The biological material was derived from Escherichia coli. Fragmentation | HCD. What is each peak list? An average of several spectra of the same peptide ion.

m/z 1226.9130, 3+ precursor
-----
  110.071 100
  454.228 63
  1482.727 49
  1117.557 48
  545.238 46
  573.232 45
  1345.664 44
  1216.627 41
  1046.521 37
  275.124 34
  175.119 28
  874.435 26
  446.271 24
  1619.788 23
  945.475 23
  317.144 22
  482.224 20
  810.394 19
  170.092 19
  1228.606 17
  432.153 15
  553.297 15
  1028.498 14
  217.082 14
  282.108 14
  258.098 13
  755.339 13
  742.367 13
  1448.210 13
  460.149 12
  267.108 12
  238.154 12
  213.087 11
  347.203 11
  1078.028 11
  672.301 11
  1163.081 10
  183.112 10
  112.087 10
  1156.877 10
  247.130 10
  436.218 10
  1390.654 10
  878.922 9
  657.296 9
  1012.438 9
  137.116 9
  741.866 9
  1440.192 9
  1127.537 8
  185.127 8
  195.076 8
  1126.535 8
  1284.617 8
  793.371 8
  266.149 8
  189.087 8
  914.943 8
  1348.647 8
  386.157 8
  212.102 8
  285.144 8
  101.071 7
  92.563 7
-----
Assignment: RSEMCLVM(ox)EQMGLVVEAHHHEVATAGQNEVATR
Est. probability: 0.70
Alternative assignments: RSEM(ox)CLVMEQMGLVVEAHHHEVATAGQNEVATR (prob. 0.20); RSEMCLVMEQM(ox)GLVVEAHHHEVATAGQNEVATR (prob. 0.05)
The doubt is over which residue is modified.
Source protein: Glutamine synthetase (glnA, P0A9C5)
Position in protein: 193-225
Fragment matches, taking the likeliest candidate:
101.07  immonium Q
110.07  immonium H
112.09  immonium R-NH3
175.12  y1
189.09  internal SE-CO
217.08  internal SE
247.13  internal HH-CO
267.11  internal HE
275.12  internal HH
347.20  y3
446.27  y4
741.87  y14²⁺
742.37  y14²⁺+i
810.39  y15²⁺
874.44  y8
878.92  y16²⁺
945.48  y9
1028.50  y19²⁺
1046.52  y10
1078.03  y20²⁺
1117.56  y11
1163.08  y22²⁺
1216.63  y12
1228.61  y23²⁺
1345.66  y13
1348.65  y25-NH3²⁺
1482.73  y14
1619.79  y15